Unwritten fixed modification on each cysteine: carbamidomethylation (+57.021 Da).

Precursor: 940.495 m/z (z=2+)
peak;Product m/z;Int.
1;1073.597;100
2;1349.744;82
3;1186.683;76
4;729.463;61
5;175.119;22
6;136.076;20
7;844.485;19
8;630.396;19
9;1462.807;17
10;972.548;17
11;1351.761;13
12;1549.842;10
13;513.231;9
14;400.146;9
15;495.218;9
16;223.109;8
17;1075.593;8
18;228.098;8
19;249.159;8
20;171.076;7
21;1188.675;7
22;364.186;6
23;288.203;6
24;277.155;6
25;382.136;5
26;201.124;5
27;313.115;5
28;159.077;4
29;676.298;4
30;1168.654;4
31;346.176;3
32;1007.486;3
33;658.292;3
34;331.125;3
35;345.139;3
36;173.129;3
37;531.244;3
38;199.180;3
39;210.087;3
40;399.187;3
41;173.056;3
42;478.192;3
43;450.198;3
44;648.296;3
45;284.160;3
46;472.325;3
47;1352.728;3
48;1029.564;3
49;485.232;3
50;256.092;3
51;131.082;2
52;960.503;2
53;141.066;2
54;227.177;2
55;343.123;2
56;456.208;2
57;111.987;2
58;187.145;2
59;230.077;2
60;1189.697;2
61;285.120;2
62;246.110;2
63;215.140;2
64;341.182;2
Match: GDGTSLYITQDVGTAILR (99%)
Mods: none
Elemental formula: C81H134N22O29
Theoretical neutral mass: 1878.9687 Da
Intensity explained: 79%
Bond coverage: 13 of 17
Identified fragments:
131.082 → internal GT-CO
136.076 → Imm-Y
141.066 → internal GT-H2O
159.077 → internal GT
173.056 → b2
173.129 → internal SL-CO
175.119 → y1
187.145 → internal IT-CO
199.180 → internal IL-CO
201.124 → internal SL
215.140 → internal IT
227.177 → internal IL
228.098 → internal GTS-H2O
230.077 → b3
246.110 → internal GTS
249.159 → internal LY-CO
277.155 → internal LY
288.203 → y2
313.115 → b4-H2O
331.125 → b4
345.139 → internal TQD
346.176 → internal SLY-H2O
364.186 → internal SLY
400.146 → b5-H2O
472.325 → y4
513.231 → b6-H2O
531.244 → b6
630.396 → y6
676.298 → b7-H2O
729.463 → y7
844.485 → y8
972.548 → y9
1073.597 → y10
1186.683 → y11
1349.744 → y12

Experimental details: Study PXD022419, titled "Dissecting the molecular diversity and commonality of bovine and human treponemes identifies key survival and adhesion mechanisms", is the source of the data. Experimental condition: organism: Treponema pedis; material: cell pellet. Digestion of the proteins employed trypsin. Instrument = Q Exactive.